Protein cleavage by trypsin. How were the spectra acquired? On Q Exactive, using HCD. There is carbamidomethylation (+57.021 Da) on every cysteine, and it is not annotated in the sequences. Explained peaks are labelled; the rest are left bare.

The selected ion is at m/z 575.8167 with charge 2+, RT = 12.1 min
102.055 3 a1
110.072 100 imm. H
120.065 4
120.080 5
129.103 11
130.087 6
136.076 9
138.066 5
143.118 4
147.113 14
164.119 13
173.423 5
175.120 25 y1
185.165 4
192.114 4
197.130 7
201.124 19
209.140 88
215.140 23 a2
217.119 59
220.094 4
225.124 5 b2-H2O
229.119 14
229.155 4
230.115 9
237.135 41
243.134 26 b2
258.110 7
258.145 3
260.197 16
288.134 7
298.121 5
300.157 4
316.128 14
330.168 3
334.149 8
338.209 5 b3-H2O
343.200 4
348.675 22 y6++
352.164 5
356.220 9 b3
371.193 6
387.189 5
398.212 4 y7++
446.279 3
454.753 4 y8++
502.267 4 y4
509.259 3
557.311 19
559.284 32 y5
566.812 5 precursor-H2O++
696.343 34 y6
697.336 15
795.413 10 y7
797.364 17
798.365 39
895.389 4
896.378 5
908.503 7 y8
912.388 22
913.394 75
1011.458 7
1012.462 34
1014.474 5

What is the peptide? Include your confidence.
EILVHGPTER (confident, 99%)